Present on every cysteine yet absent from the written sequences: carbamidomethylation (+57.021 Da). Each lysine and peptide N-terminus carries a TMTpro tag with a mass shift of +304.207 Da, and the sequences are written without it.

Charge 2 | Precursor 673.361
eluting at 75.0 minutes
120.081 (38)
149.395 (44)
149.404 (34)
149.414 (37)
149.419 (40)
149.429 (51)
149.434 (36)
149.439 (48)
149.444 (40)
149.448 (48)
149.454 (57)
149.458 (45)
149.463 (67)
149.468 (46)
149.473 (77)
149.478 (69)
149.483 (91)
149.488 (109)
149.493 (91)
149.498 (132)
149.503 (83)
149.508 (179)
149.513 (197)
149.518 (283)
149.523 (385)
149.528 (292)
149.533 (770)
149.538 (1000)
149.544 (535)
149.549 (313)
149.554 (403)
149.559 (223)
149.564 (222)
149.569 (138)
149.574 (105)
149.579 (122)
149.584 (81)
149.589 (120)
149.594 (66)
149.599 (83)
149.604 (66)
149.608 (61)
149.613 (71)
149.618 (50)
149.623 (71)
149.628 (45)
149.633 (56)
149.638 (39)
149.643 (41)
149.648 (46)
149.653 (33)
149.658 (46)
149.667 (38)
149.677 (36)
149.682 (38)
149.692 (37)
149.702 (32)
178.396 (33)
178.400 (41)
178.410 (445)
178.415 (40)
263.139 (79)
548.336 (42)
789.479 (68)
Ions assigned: nothing assigned
Best candidate: no confident match
Observed mass: 1344.707 Da

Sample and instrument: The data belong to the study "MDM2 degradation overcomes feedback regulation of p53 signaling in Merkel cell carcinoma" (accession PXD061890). In terms of species, the sample is from Homo sapiens. The protein sample was treated with trypsin for digestion. Precursors were fragmented using HCD; instrument: Orbitrap Fusion Lumos.